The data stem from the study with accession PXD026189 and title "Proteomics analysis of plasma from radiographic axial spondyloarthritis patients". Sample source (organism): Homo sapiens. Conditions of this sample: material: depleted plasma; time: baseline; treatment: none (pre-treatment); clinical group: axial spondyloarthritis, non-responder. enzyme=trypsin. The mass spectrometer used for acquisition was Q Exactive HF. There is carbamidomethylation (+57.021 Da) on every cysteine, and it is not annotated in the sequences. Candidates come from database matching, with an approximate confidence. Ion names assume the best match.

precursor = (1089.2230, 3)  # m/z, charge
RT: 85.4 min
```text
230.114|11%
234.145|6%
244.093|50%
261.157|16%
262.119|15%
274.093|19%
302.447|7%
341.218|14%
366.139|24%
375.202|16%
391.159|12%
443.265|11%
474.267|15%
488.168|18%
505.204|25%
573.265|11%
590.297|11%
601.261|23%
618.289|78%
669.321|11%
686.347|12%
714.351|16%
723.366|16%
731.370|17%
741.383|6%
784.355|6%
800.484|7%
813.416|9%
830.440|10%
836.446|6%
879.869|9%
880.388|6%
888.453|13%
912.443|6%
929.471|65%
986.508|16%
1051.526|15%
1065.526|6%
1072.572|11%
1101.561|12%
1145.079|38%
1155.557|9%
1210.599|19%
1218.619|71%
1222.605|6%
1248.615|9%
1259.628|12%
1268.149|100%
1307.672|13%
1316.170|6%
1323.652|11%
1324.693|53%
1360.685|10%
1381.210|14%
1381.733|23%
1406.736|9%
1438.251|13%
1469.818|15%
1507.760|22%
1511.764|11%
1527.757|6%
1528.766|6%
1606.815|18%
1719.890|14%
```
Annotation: y2 +NK 261.16, y4 +NV 474.27, y9 929.47, y15(2+) 836.45, y18(2+) +ATQ 986.51, y20(2+) +TE 1101.56, y21(2+) +S 1145.08, y22(2+) +F 1218.62, y23(2+) +V 1268.15, y24(2+) +I 1324.69, y26(2+) +NL 1438.25, b2 +DQ 244.09, b3 +F 391.16, b4 +N 505.20, b5 +L 618.29, b6 +I 731.37, b7 +V 830.44, y9-NH3 912.44, y23-NH3(2+) 1259.63, y24-NH3(2+) 1316.17, b5-NH3 601.26, b6-NH3 714.35, b7-NH3 813.42, b24-NH3(2+) 1323.65, a5 590.30, int TQ 230.11, int FN 262.12, int NLI 341.22, int FNL 375.20
Best candidate: DQFNLIVFSTEATQW[+3.9949]RPSLVPASAENVNK (prob. 35%)